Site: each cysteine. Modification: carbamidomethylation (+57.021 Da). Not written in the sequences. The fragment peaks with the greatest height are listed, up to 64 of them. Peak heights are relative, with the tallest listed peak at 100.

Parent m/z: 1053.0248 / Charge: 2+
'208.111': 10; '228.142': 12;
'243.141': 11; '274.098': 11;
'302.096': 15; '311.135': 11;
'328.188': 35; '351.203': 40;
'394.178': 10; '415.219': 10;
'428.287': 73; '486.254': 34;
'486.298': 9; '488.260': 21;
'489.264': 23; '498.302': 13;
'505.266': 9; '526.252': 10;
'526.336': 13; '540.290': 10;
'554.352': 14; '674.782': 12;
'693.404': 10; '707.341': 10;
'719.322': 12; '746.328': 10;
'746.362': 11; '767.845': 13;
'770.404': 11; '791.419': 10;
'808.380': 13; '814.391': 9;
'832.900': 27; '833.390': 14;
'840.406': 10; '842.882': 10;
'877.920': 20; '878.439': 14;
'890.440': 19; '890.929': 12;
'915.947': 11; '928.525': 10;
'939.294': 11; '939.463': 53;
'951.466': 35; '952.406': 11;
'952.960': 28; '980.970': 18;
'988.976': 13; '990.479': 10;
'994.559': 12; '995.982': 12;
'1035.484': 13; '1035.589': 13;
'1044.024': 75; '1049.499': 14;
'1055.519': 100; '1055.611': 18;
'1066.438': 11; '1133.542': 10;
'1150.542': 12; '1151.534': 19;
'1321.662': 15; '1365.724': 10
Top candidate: LDVILGGGWNKYEGDHFGK 90%
Chemical formula: C97H141N25O28 | Calculated monoisotopic mass: 2104.0378 Da | Matched intensity: 27% | Bond coverage: 8 of 18 | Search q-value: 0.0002 | Neutral mass: 2104.035 Da | Order taken from the database: L1-V3, G8-K11, Y12-D15, G18-K19
Assigned peaks: 351.203: y3, 488.260: y4, 952.406: y8, 719.322: y12++, 832.900: y15++, 328.188: b3, 554.352: b5, 877.920: b16++, 951.466: b17++, 767.845: y14-NH3++, 1044.024: precursor-H2O++, 302.096: int(EGD)

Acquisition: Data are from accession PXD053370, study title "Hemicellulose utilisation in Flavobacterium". Sample species: Flavobacterium sp. F52. Experimental condition: strain: DSM2064 (UW101); material: whole cells; medium: minimal A medium with xyloglucan. Peptides were produced with trypsin as the protease. Instrument of acquisition: Orbitrap Fusion.